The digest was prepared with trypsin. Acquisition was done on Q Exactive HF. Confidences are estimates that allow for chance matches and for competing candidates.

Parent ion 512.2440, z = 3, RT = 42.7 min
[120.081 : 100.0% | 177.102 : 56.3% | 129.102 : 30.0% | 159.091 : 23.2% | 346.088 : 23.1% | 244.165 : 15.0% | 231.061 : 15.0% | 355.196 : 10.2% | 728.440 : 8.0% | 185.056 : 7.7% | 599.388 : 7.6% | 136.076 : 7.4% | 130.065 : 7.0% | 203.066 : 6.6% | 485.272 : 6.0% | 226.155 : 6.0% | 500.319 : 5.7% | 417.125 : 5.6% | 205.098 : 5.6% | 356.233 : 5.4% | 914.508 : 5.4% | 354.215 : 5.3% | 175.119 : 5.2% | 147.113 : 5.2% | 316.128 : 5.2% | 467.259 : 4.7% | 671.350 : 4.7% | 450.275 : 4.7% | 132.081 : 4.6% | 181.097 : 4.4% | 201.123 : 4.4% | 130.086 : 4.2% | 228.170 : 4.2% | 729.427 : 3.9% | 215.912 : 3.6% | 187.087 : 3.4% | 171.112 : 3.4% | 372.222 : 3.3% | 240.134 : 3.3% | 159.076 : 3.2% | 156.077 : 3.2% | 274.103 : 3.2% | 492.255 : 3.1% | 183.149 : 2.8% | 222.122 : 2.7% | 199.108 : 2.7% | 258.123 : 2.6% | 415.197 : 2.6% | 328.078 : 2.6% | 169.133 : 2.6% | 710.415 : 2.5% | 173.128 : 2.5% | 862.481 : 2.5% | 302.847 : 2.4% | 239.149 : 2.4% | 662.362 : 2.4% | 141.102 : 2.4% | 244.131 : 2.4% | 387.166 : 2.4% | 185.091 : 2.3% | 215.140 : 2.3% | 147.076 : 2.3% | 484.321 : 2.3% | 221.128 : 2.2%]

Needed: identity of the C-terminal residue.
K = lysine.

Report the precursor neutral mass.
First m/z − 1.00728, then × 3: 1533.710 Da.

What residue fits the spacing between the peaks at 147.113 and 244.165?
The gap is 97.052, which matches proline (P), residue mass 97.053.

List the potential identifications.
GFDDDAWEVKQPK (prob. 0.99)

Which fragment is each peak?
y(1) +K 147.113, y(2) +P 244.165, y(3) +Q 372.222, y(4) +K 500.319, y(5) +V 599.388, y(7) +WE 914.508, b(2) +GF 205.098, y(1)-H2O 129.102, y(1)-NH3 130.086, y(2)-H2O 226.155, y(3)-H2O 354.215, y(3)-NH3 355.196, y(6)-H2O 710.415, b(2)-H2O 187.087, a(2) 177.102, DD-CO internal 203.066, VK internal 228.170, DD internal 231.061, AW internal 258.123, WE internal 316.128, DDD internal 346.088, AWE internal 387.166, WEV internal 415.197, DDDA internal 417.125, EVKQ internal 485.272, imm. F 120.081, imm. W 159.091